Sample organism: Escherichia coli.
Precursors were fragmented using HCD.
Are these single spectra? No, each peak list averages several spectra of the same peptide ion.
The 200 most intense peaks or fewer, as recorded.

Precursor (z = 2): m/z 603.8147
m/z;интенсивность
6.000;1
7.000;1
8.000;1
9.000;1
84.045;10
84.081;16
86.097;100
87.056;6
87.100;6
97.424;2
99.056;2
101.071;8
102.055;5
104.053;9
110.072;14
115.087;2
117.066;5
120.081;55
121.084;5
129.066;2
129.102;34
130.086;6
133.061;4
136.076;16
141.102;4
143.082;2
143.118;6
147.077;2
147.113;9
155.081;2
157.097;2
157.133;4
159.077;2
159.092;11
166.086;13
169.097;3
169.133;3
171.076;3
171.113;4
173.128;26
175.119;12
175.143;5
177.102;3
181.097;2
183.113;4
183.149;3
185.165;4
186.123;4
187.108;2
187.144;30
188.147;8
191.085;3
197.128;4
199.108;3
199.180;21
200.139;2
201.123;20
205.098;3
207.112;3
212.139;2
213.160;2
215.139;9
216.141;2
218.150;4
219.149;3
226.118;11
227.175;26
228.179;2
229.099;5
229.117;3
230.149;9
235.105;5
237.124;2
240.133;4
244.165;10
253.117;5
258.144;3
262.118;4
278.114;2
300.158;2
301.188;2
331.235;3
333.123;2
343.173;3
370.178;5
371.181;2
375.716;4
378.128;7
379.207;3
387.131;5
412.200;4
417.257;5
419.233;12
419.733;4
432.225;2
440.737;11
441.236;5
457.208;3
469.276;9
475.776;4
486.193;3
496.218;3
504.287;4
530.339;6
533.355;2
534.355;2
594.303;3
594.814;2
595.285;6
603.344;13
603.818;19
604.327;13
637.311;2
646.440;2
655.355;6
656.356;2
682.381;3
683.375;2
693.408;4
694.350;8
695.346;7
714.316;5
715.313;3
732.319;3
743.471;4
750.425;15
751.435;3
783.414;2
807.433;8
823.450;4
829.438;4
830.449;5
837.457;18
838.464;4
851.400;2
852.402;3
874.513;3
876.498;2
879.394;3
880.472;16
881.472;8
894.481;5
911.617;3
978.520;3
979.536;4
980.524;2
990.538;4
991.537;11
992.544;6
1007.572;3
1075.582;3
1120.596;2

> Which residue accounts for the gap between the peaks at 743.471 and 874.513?
The interval measures 131.042 and matches methionine (M), residue mass 131.040.

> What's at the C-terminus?
Lysine, K.

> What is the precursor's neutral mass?
That works out to 1205.615 Da: (m/z − 1.00728) × 2.

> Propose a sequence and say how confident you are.
#1 MSNMGLELALK | 0.99

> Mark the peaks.
y1 at 147.11, y3 at 331.24, y7 at 743.47, y8 at 874.51, y10 at 1075.58, b3 at 333.12, y1-H2O at 129.10, y1-NH3 at 130.09, a2 at 191.09, precursor-H2O^2+ at 594.81, precursor^2+ at 603.82, immonium E-H2O at 84.05, immonium K-NH3 at 84.08, immonium L/I at 86.10, immonium N at 87.06, immonium E at 102.06, immonium M at 104.05, immonium L/I isotope at 87.10, precursor^2+ isotope at 604.33